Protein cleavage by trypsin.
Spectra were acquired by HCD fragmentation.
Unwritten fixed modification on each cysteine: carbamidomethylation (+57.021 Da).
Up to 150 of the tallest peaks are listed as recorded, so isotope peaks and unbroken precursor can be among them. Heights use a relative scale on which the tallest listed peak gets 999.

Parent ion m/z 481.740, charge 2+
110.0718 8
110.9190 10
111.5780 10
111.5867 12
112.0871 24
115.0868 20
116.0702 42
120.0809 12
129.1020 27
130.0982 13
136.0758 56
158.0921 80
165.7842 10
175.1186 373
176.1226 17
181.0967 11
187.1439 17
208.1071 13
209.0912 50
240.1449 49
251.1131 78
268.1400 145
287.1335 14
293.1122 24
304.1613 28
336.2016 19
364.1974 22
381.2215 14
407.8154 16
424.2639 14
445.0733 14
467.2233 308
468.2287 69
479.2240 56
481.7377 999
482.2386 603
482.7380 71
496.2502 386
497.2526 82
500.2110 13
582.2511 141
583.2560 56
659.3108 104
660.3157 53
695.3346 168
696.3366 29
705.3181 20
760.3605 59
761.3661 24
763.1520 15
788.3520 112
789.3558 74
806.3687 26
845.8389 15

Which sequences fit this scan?
[-17.0265]-QRLDYER
Match confidence: very likely, 90%

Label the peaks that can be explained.
y1 = 175.12; y2 = 304.16; y3 = 467.22; y4 = 582.25; y5 = 695.33; b2 = 268.14; b3 = 381.22; b4 = 496.25; b5 = 659.31; b6 = 788.35; y1-NH3 = 158.09; y2-NH3 = 287.13; b2-NH3 = 251.11; b3-NH3 = 364.20; b4-NH3 = 479.22; a2 = 240.14; a6 = 760.36; prec^2+ = 481.74; int. YE = 293.11; imm R-NH3 = 112.09; imm Y = 136.08; y1 13C = 176.12; y3 13C = 468.23; prec^2+ 13C = 482.24; prec^2+ 13C2 = 482.74; b4 13C = 497.25; y4 13C = 583.26; b5 13C = 660.32; y5 13C = 696.34; a6 13C = 761.37; b6 13C = 789.36

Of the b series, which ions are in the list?
b2, b3, b4, b5 and b6.

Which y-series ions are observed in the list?
y1, y2, y3, y4 and y5.